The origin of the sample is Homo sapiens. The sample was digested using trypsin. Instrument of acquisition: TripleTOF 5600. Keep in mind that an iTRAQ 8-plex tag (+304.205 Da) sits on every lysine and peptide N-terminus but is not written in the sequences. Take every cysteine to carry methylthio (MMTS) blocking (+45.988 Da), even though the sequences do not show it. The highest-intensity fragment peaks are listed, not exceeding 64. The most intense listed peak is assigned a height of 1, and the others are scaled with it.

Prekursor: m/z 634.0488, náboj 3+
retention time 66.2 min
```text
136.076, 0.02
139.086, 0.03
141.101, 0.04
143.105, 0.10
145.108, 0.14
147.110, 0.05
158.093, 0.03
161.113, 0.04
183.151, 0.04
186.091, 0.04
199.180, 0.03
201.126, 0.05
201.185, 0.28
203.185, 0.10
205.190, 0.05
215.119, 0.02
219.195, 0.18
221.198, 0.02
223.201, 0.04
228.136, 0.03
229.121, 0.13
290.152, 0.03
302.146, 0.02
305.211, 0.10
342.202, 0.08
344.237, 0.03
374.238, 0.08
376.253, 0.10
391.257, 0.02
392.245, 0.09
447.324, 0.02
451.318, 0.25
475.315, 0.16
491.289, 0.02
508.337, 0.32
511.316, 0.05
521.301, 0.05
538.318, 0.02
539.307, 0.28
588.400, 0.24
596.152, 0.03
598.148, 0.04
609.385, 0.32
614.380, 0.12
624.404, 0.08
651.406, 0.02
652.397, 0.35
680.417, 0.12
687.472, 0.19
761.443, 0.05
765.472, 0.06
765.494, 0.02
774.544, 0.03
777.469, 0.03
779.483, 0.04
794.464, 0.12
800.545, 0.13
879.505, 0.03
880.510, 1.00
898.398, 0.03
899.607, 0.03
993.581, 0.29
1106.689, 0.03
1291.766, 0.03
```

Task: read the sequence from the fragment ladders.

The 3+ precursor at m/z 634.0488 corresponds to a neutral mass of 1899.125 Da.

y ions in order from the C-terminus, measured from water plus a proton (19.018):
y1 451.318: +432.300 = K(+304.21)
y2 508.337: +57.019 = G
y3 609.385: +101.048 = T
y4 680.417: +71.032 = A
y5 794.464: +114.047 = N
Gap between the last y ion and the whole peptide (MH+): 1105.67 = residues left unassigned

b series read N-terminus first; origin at a proton (1.007):
b1 392.245: +391.238 = S with the terminal +304.21
b2 539.307: +147.062 = F
b3 652.397: +113.090 = L/I
b4 765.472: +113.075 = L/I
b5 880.510: +115.038 = D
b6 993.581: +113.071 = L/I

Between the cleavages of b 993.581 and y 794.464, by the precursor mass: 113.09 = L/I

This spectrum was matched to SFLLDLLNATGK, which has a computed mass of 1899.129 Da. Telling L from I takes more than these masses.

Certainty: almost certain, 99%
Peak annotations:
451.318 → y1
508.337 → y2
609.385 → y3
680.417 → y4
794.464 → y5
392.245 → b1
539.307 → b2
652.397 → b3
765.472 → b4
880.510 → b5
993.581 → b6
1106.689 → b7
1291.766 → b9
521.301 → b2-18
511.316 → a2
624.404 → a3
228.136 → internal LN
342.202 → internal LLD
305.211 → tag ion